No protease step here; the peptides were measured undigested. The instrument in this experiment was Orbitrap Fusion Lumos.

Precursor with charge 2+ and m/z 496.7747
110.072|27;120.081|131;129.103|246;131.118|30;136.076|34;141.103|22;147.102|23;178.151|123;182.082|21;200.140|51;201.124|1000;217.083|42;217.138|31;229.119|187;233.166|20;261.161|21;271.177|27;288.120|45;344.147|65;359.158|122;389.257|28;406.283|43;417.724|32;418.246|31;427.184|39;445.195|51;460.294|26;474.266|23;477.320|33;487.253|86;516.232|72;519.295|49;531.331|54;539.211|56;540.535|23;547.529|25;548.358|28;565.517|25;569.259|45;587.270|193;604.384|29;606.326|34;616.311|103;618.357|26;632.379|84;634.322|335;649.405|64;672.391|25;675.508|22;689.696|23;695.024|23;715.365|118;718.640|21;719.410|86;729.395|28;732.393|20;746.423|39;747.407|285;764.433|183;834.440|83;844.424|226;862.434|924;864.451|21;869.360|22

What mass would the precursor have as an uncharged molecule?
Using (m/z − 1.00728) × 2, the mass is 991.535 Da.

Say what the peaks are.
131.118: y1 +I-(-0.98), 406.283: y3 +KF, 477.320: y4 +A, 548.358: y5 +A, 649.405: y6 +T, 764.433: y7 +D, 229.119: b2 +DI, 344.147: b3 +D, 445.195: b4 +T, 516.232: b5 +A, 587.270: b6 +A, 715.365: b7 +K, 862.434: b8 +F, 389.257: y3-NH3, 460.294: y4-NH3, 531.331: y5-NH3, 632.379: y6-NH3, 746.423: y7-H2O, 747.407: y7-NH3, 427.184: b4-H2O, 569.259: b6-H2O, 844.424: b8-H2O, 201.124: a2, 834.440: a8, 200.140: int AK, 217.083: int DT, 271.177: int AAK, 288.120: int DTA, 359.158: int DTAA, 418.246: int AAKF, 120.081: immonium F

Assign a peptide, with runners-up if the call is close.
DIDTAAKFI-(-0.98) (confidence 0.99)

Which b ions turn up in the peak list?
b2, b3, b4, b5, b6, b7 and b8.

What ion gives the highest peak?
m/z 201.124 corresponds to a2, i.e. the first 2 residues (DI), charge 1+, minus CO.

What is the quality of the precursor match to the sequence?
Taking 496.7742 as the calculated m/z, the error equals +1.0 ppm.

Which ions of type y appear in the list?
y1, y3, y4, y5, y6 and y7.